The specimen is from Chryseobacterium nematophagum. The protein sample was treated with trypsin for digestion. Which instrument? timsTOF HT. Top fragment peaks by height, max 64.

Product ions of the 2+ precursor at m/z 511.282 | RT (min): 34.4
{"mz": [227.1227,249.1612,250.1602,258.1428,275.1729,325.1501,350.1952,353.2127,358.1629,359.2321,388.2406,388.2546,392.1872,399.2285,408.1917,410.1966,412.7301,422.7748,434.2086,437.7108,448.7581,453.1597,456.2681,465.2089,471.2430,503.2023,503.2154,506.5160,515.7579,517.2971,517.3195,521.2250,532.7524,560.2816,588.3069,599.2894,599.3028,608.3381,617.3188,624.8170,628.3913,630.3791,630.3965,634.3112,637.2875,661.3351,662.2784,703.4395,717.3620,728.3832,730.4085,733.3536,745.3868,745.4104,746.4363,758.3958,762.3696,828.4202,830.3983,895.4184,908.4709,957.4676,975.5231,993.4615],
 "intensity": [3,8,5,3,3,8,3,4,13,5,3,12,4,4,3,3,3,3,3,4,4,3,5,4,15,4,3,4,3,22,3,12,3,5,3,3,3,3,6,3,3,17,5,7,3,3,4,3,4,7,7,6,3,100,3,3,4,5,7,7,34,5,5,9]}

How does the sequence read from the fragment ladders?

The precursor appears at m/z 511.282 with charge 2+; its neutral mass is 1020.549 Da.

y ladder (C-terminus first), start = water + proton (19.018):
y2 275.1729: +256.1551 = possibly K + Q (order not shown)
y3 388.2546: +113.0817 = L/I
y4 517.2971: +129.0425 = E
y5 630.3791: +113.0820 = L/I
y6 745.4104: +115.0313 = D
y7 908.4709: +163.0605 = Y
Mass difference, last y ion to MH+: 113.09 = L/I

b-ion ladder, read starting at the N-terminus, from a single proton (1.007):
b ion 392.1872: +391.1799 = a gap that this step does not resolve
b ion 634.3112: +242.1240 = possibly E + L/I, or K + N (order not shown)
Subtract the last b ion from the whole peptide (MH+, less water): 369.23 = a gap that this step does not resolve

Sequence with mass gaps: LYDLEL{256.1551}. Read L as L or I.

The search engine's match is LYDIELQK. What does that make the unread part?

- QK: calculated 256.154, observed 256.1551
The peptide's calculated mass is 1020.549 Da.

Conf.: 99%
Labelled peaks: y6 = 745.4104, y7 = 908.4709, y4 = 517.2971, y5 = 630.3791, internal DIEL = 471.2430, internal DIE = 358.1629, y3 = 388.2546, internal YDIE = 521.2250, a2 = 249.1612, y6-17 = 728.3832, b5 = 634.3112, b3 = 392.1872, y2 = 275.1729, y2-17 = 258.1428